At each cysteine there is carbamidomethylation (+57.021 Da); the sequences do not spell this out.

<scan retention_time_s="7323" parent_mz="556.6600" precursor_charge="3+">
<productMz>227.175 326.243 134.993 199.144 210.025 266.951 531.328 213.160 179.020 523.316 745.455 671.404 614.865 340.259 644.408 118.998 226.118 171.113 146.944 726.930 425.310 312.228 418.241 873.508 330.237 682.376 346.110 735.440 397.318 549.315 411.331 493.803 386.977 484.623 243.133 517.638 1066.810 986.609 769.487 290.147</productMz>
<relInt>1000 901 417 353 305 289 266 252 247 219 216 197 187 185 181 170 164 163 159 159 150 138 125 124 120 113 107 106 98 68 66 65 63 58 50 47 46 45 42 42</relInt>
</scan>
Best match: TPQILELQTILKDR (confidence 0.99)
Modifications: none; Calculated monoisotopic mass: 1666.9618 Da; Mass error: -2.2 ppm; Backbone bonds with an ion: 10 of 13; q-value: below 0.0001; Protein: Phosphoribosyltransferase domain-containing protein (C47B2.2, Q9U3L5); Position in protein: 43-56; Species: Caenorhabditis elegans; Observed mass: 1666.958 Da; Order taken from the database: T1-P2, L5-E6, D13-R14
Matched peaks: a2+ (171.113), y2+ (290.147), y3+ (418.241), y8++ (493.803), y4+ (531.328), y9-H2O++ (549.315), y10++ (614.865), y5+ (644.408), y11++ (671.404), b6+ (682.376), y12-NH3++ (726.930), y12++ (735.440), y6+ (745.455), y7+ (873.508), y8+ (986.609)

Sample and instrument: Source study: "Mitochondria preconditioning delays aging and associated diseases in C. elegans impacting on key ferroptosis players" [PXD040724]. The sample analysed here came from Caenorhabditis elegans. Sample details: material: whole worms; extract: tryptic digest of worm lysate. Cleavage enzyme: trypsin. What were the spectra measured on? Q Exactive.